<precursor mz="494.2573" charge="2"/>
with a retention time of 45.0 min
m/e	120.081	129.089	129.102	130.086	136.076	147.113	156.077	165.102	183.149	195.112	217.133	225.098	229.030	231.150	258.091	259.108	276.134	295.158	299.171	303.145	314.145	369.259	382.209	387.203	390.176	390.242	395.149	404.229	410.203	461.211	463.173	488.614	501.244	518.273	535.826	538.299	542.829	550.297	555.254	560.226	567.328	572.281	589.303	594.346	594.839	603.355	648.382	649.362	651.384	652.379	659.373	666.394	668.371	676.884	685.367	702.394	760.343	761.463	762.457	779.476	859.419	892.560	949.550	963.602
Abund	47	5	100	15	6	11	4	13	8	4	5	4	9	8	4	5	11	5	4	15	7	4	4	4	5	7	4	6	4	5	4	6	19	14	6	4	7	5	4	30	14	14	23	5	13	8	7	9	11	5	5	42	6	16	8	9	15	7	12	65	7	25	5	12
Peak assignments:
303.145  y2 +HF
463.173  y3 +C(cam)
560.226  y4 +P
760.343  y6 +SL
859.419  y7 +V
685.367  b6
120.081  Imm-F
Likeliest peptide: KVSLPC(cam)HF
Reliability: 0.90
Mods: carbamidomethylation on C6
Elemental formula: C45H70N12O11S
Matched intensity: 16%
Cleavages seen: 5 of 7
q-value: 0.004
Protein match: Versican core protein (VCAN, P13611)
Protein positions: 39-46
Cleavage: one end was not made by the enzyme

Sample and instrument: The sample originates from Homo sapiens. Sample details: material: frontal cortex; clinical group: Alzheimer's disease. Protease: Lys-N. Acquisition: HCD on Orbitrap Eclipse.